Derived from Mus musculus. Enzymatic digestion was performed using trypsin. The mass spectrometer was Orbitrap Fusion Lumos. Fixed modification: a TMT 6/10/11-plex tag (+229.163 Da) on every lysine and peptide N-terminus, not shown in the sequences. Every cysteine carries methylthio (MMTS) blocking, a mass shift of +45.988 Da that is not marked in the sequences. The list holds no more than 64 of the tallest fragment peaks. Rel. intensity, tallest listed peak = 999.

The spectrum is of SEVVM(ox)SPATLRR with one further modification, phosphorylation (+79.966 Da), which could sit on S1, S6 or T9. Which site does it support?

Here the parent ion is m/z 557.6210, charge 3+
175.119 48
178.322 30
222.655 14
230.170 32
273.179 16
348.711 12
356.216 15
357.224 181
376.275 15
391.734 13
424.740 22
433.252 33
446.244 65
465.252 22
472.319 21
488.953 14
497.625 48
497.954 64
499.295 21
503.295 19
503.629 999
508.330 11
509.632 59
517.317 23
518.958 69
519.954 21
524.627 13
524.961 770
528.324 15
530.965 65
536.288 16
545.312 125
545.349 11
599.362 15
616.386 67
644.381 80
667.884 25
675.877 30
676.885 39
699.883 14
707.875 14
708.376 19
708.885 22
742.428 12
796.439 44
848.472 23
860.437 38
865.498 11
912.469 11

Site = S6; peptide = SEVVM(ox)S(ph)PATLRR. The signal assigned to y4(2+) at 273.179, y6(2+) at 357.224 and y5 at 616.386 is compatible with S6 and not with T9. For b2 at 446.244, b3 at 545.312 and b4 at 644.381, S6 gives a match and placement on S1 gives none.

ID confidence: very strong, 99%
Fragment ions: 175.12 [y1], 222.66 [y3(2+)], 230.17 [intact tag], 273.18 [y4(2+)], 348.71 [y6-17(2+)], 357.22 [y6(2+)], 391.73 [y7-98(2+)], 446.24 [b2], 465.25 [y8-98(2+)], 517.32 [a3], 524.96 [p-98(3+)], 528.32 [y4-17], 536.29 [p-64(3+)], 545.31 [b3], 545.35 [y4], 599.36 [y5-17], 616.39 [y5], 644.38 [b4], 699.88 [b11-98(2+)], 860.44 [b6-98]